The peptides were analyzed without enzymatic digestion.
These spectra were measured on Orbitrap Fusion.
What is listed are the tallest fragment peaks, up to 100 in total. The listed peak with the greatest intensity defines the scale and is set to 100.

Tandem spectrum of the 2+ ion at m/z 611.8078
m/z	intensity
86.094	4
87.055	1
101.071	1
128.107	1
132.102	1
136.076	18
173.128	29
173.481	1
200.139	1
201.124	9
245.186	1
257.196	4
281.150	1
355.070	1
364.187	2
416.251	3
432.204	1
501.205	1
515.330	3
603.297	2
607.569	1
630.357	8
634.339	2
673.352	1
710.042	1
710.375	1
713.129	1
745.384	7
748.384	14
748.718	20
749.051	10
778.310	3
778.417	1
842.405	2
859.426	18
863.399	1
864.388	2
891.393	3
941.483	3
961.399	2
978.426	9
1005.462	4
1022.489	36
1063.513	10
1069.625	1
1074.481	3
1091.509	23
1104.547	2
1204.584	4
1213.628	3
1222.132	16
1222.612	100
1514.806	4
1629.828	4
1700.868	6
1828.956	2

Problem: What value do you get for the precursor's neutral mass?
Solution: It comes to 1221.601 Da, via (m/z − 1.00728) × 2.

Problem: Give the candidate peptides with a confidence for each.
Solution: SLYNDDRNLL
P(correct): 99%
Also possible: none close

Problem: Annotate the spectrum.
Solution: 87.055 (immonium N), 132.102 (y1), 136.076 (immonium Y), 173.128 (a2), 201.124 (b2), 245.186 (y2), 364.187 (b3), 501.205 (NDDR internal), 515.330 (y4), 603.297 (p-NH3^2), 630.357 (y5), 745.384 (y6), 842.405 (y7-NH3), 859.426 (y7), 864.388 (b7), 961.399 (b8-NH3), 978.426 (b8), 1005.462 (y8-NH3), 1022.489 (y8), 1063.513 (a9), 1074.481 (b9-NH3), 1091.509 (b9), 1222.612 (p)

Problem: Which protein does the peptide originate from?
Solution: AF4/FMR2 family member 1 (AFF1, P51825), residues 6 to 15.